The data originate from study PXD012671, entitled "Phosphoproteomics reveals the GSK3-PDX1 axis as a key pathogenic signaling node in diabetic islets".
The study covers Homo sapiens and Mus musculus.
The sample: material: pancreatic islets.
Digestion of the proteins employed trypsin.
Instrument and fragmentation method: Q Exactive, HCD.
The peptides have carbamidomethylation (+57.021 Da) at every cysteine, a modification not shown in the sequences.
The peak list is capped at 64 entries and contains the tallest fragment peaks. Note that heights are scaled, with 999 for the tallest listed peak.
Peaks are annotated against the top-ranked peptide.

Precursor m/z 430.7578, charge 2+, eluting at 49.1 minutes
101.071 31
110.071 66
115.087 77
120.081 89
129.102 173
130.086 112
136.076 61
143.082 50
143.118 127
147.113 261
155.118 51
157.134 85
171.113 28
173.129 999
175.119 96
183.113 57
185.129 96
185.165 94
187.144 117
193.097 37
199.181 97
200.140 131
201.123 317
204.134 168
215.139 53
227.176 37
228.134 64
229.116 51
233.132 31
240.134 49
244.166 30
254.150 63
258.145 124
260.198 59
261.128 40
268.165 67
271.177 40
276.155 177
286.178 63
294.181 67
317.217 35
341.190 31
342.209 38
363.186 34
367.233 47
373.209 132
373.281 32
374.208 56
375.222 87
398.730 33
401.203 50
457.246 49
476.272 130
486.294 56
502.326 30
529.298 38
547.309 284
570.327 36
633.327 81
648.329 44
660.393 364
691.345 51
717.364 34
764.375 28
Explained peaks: y1 = 147.113 | y2 = 276.155 | y3 = 375.222 | y4 = 476.272 | y5 = 547.309 | y6 = 660.393 | b2 = 201.123 | b5 = 486.294 | y1-H2O = 129.102 | y1-NH3 = 130.086 | y2-H2O = 258.145 | y5-H2O = 529.298 | b2-H2O = 183.113 | b4-H2O = 367.233 | a2 = 173.129 | int IA-CO = 157.134 | int IA = 185.129 | int LI-CO = 199.181 | int LI = 227.176 | int VE = 229.116 | int IAT-H2O = 268.165 | int IAT = 286.178 | int ATVE = 401.203
Proposed peptide: SLIATVEK [99%]
Chemical formula: C38H69N9O13 | Precursor error: -0.5 ppm | Intensity explained: 60% | Bond coverage: 6 of 7 | Neutral mass: 859.501 Da | Order not fixed by the main ion series: S1-L2